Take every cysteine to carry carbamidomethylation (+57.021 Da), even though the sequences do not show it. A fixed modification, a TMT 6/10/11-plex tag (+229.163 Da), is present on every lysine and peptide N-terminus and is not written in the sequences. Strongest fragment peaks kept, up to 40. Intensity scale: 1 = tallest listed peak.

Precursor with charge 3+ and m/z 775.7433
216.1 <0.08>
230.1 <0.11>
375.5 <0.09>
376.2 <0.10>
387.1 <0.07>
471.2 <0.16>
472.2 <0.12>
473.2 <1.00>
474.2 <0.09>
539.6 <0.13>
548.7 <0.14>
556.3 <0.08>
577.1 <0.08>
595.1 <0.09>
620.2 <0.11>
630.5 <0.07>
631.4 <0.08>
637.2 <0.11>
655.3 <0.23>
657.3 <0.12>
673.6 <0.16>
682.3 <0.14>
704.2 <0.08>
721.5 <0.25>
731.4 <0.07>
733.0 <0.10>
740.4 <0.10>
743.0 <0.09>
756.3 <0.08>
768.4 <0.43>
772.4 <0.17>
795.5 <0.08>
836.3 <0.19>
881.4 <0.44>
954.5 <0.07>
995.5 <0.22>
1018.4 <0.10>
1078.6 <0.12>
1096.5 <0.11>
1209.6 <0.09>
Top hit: GPSPSLLNTIS(ph)LDTM(ox)PK
Probability: 0.98
PTMs: phosphorylation on S11 and oxidation on M15; Calculated mass: 2324.2104 Da; Explained intensity: 67%; Backbone bonds with an ion: 11 of 16; Organism: Homo sapiens; Neutral mass: 2324.208 Da
Fragment ions:
- 376.2: y1 +K
- 473.2: y2 +P
- 620.2: y3 +M(ox)
- 721.5: y4 +T
- 471.2: b3 +GPS
- 655.3: b5 +PS
- 768.4: b6 +L
- 881.4: b7 +L
- 995.5: b8 +N
- 1096.5: b9 +T
- 548.7: b9++
- 1209.6: b10 +I
- 637.2: b5-H2O
- 1078.6: b9-H2O
- 539.6: b9-H2O++
- 740.4: a6
- 836.3: y5 or y12++
- 743.0: prec-H3PO4+++
- 474.2: y2 iso1

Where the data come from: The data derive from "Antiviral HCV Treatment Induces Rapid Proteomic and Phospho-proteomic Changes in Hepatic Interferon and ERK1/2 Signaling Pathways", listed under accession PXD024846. Sample from Homo sapiens. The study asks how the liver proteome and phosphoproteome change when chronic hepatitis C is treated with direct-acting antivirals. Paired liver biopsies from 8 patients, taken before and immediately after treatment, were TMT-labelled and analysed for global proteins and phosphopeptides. Sample conditions: material: liver biopsy; clinical group: chronic hepatitis C virus infection; treatment: before and after direct-acting antiviral therapy mixed in TMT plex. Instrument for these spectra: Orbitrap Fusion. Fragment tolerance: 0.5 m/z.